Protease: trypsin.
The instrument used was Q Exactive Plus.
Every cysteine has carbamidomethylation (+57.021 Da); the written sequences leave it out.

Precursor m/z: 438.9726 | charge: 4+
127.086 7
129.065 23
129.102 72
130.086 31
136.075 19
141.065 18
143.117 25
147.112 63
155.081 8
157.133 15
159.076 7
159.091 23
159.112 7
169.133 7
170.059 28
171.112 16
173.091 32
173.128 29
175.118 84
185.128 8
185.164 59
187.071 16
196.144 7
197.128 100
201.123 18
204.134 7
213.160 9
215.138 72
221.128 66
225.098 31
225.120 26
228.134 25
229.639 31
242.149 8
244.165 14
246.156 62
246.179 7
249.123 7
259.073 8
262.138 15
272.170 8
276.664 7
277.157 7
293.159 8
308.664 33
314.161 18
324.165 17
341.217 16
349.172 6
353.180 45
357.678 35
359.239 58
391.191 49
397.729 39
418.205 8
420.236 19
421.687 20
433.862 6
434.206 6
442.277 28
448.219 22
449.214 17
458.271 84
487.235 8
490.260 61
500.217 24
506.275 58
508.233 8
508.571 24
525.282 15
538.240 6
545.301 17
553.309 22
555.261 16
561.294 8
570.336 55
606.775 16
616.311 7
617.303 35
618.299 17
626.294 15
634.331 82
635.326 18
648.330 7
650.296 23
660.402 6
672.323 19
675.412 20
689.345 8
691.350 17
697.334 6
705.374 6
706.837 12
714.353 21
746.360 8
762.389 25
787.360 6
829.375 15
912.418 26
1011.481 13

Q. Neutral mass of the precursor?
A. Subtract 1.00728 from the m/z and multiply the result by 4: 1751.861 Da.

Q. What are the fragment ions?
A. y1 = 175.118 | y4 = 490.260 | a2 = 185.164 | y3 = 391.191 | y6^2+ = 357.678 | y8-CH4SO = 912.418 | y11^2+ = 650.296 | y6 = 714.353 | y5^2+ = 314.161 | b3 = 341.217 | b10-NH3^2+ = 555.261 | y10^2+ = 606.775 | y7 = 829.375 | y9-CH4SO = 1011.481 | y12^2+ = 706.837 | b2 = 213.160 | y11^3+ = 433.862 | y6-NH3^2+ = 349.172 | y6-NH3 = 697.334 | y9^2+ = 538.240

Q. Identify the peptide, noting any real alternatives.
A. IVQLSHVM[+15.9949]DSHVSER
Assignment confidence: 99%

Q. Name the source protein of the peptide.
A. Pleckstrin homology domain-containing family G member 3 (Plekhg3, Q4VAC9), residues 1027 to 1041.

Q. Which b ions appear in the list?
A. b2 and b3.

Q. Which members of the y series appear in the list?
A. y1, y3, y4, y5, y6, y7, y9, y10, y11 and y12.